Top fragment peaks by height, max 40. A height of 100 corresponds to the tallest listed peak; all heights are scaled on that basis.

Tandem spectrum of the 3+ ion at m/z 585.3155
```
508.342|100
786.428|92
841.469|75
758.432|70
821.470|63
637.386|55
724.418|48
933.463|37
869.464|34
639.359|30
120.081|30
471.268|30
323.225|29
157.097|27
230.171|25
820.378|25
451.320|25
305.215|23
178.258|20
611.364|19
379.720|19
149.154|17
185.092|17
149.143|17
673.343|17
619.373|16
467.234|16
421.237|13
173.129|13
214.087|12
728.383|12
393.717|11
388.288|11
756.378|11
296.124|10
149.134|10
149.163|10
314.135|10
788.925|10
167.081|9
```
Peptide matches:
- ISNRPAFM(ox)PSEGK(tmtpro) (prob. 0.99)
Modifications: oxidation on M8 and a TMTpro tag on K13
Formula: C70[13C]7H125N19[15N]2O23S
Calculated mass: 1752.9153 Da
Precursor mass error: +5.3 ppm
Share of listed intensity explained: 70%
Backbone bonds with an ion: 8 of 12
Protein match: Alpha-actinin-2 (Actn2, Q9JI91)
Position in protein: 354-366
Neutral mass: 1752.925 Da
Order taken from the database: I1-R4, P5-A6
Peaks accounted for:
* 120.081 = immonium F
* 157.097 = internal PS-CO
* 167.081 = internal PS-H2O
* 173.129 = a(2)
* 185.092 = internal PS
* 296.124 = internal PSE-H2O
* 305.215 = intact tag
* 314.135 = internal PSE
* 393.717 = b(7)^2
* 451.320 = y(1)
* 467.234 = b(8)^2
* 471.268 = b(4)
* 508.342 = y(2)
* 611.364 = a(6)
* 619.373 = y(3)-H2O
* 637.386 = y(3)
* 639.359 = b(6)
* 724.418 = y(4)
* 758.432 = a(7)
* 786.428 = b(7)
* 821.470 = y(5)
* 869.464 = b(8)-CH4SO
* 933.463 = b(8)

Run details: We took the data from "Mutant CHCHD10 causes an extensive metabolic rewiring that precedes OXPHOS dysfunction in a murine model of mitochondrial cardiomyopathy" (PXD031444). The sample was prepared from Mus musculus. Experimental condition: material: heart. Proteins were cut into peptides with trypsin. Tandem mass spectra were obtained on Orbitrap Fusion Lumos by means of HCD fragmentation.